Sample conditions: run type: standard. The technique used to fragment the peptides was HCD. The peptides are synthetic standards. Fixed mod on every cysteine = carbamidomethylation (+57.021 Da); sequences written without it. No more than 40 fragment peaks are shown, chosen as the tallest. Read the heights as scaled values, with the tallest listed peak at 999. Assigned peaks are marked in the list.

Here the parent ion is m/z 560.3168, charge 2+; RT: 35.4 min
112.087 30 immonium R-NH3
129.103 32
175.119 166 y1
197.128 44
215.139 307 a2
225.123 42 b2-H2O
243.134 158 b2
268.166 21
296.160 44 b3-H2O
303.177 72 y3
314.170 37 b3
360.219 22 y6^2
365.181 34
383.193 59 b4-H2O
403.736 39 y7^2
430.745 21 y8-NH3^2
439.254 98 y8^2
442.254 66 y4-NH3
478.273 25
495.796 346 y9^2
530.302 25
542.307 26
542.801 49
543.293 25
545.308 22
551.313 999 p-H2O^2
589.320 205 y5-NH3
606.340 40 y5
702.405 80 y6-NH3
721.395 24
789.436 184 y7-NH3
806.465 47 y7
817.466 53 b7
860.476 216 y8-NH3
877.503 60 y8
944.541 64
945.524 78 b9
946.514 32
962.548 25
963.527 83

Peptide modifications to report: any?
Negative.

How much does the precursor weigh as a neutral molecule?
1118.619 Da, the result of (m/z minus 1.00728) times 2.

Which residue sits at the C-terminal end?
The residue is arginine (R).

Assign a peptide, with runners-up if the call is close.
{"ELASLFRAGR": 0.99}

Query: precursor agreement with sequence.
The mass error is -0.5 ppm, as the calculated m/z is 560.3171.